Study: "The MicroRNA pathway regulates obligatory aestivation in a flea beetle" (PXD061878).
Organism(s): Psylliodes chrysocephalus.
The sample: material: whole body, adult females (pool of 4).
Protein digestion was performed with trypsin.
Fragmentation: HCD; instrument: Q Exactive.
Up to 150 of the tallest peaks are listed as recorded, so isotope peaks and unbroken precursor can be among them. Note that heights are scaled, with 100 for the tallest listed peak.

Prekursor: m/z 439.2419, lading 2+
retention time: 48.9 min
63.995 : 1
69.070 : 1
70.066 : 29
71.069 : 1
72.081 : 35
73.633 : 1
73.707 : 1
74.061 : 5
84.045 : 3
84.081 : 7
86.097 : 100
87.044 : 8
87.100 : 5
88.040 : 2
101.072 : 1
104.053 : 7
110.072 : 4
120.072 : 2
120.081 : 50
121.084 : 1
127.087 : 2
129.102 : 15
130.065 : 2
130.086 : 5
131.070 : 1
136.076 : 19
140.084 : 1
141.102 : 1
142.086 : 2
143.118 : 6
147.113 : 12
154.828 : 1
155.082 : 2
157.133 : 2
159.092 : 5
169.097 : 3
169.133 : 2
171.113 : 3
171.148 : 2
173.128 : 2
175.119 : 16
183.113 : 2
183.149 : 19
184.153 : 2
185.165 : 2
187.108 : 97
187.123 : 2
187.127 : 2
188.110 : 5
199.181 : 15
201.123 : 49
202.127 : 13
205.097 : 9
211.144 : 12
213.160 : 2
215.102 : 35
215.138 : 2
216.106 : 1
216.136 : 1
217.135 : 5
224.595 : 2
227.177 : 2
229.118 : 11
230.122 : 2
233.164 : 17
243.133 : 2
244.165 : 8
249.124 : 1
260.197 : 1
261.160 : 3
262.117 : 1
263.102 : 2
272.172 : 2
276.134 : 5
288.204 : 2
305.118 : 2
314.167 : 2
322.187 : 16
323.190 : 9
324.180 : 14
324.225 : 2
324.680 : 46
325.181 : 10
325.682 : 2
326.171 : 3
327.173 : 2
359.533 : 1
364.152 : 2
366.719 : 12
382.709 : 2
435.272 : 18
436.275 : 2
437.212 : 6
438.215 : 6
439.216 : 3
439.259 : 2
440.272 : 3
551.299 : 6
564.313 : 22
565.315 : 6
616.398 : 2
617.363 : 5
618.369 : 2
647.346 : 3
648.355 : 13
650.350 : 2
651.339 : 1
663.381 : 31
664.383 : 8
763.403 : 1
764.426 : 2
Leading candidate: DVVEFLR 95%
Modifications: none | Formula: C40H64N10O12 | Theoretical neutral mass: 876.4705 Da | Precursor error: -1.4 ppm | Explained intensity: 55% | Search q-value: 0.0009 | Protein's organism: Psylliodes chrysocephalus | Precursor neutral mass: 876.469 Da | Residues the ladder does not order: D1-V2
Peak labels: [(175.119, "y1"), (288.204, "y2"), (435.272, "y3"), (564.313, "y4"), (663.381, "y5"), (215.102, "b2"), (314.167, "b3"), (88.040, "a1"), (187.108, "a2"), (201.123, "internal VE-CO"), (229.118, "internal VE"), (233.164, "internal FL-CO"), (261.160, "internal FL"), (72.081, "immonium V"), (84.045, "immonium E-H2O"), (86.097, "immonium L/I"), (120.081, "immonium F"), (87.100, "immonium L/I M+1"), (121.084, "immonium F M+1"), (188.110, "a2 M+1"), (202.127, "internal VE-CO M+1"), (216.106, "b2 M+1"), (230.122, "internal VE M+1"), (436.275, "y3 M+1"), (565.315, "y4 M+1"), (664.383, "y5 M+1")]